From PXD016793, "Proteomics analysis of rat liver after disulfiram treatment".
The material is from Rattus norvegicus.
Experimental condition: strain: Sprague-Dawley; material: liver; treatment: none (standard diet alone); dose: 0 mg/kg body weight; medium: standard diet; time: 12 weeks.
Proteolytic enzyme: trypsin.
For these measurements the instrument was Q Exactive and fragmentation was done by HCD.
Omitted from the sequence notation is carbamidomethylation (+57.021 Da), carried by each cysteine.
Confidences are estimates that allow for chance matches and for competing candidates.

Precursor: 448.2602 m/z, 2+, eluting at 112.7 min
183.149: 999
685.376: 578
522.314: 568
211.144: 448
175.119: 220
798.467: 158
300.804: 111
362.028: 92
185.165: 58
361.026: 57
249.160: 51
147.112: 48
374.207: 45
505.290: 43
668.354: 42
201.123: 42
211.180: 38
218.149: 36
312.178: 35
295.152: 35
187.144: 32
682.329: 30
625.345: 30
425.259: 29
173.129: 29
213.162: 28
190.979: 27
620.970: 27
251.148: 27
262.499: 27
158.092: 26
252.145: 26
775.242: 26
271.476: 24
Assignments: 158.092 = y1-17, 175.119 = y1, 183.149 = a2, 211.144 = b2, 251.148 = LH internal, 295.152 = y2-17, 312.178 = y2, 374.207 = b3, 425.259 = y3, 505.290 = y4-17, 522.314 = y4, 668.354 = y5-17, 685.376 = y5, 798.467 = y6
Assignment: PIYPLHR
ID confidence: 99%
Mods: none | Molecular formula: C43H66N12O9 | Calculated mass: 894.5076 Da | Error: -1.9 ppm | Explained intensity: 79% | Bond coverage: 6 of 6 | From protein: Cytochrome P450 3A18 (Cyp3a18, Q64581) | Organism: Rattus norvegicus | Cleavage: one end was not made by the enzyme